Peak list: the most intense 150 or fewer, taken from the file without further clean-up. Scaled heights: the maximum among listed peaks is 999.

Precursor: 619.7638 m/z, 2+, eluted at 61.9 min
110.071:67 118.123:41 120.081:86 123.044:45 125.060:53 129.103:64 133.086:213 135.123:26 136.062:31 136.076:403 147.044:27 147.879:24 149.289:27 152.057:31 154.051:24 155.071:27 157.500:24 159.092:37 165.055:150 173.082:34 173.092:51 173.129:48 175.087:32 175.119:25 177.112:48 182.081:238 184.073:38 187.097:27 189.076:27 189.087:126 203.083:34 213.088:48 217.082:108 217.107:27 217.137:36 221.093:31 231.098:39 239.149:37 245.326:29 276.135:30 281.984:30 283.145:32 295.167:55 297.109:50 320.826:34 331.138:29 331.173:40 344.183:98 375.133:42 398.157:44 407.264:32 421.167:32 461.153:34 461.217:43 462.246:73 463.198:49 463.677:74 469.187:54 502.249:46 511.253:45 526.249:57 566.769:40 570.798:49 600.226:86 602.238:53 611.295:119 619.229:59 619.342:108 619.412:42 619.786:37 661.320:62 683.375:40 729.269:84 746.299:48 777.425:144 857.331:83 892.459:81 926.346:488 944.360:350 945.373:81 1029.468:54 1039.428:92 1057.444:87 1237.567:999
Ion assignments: 182.08 (y1 +Y) | 295.17 (y2 +L) | 469.19 (b4) | 600.23 (b5 +M) | 729.27 (b6 +E) | 857.33 (b7 +Q) | 944.36 (b8 +S) | 1057.44 (b9 +L) | 926.35 (b8-18) | 463.68 (b8-18^2) | 1039.43 (b9-18) | 173.09 (a2) | 110.07 (imm(H)) | 136.08 (imm(Y))
Interpretation: AEMHMEQSLY
Match probability: 99%
Chemical formula: C52H79N13O18S2
Calculated monoisotopic mass: 1237.5107 Da
Explained intensity: 33%
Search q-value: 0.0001
Source protein: Sickle tail protein homolog (KIAA1217, Q5T5P2)
Location: 442-451
Neutral mass: 1237.513 Da

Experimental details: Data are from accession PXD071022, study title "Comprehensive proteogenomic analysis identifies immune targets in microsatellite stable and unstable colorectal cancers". This sample is of Homo sapiens origin. Sample conditions: material: primary tumor tissue (sigmoid colon); clinical group: colon adenocarcinoma; extract: HLA class I peptides (W6/32 immunoprecipitation). Enzyme: none (no digestion step). The mass spectrometer was Orbitrap Ascend.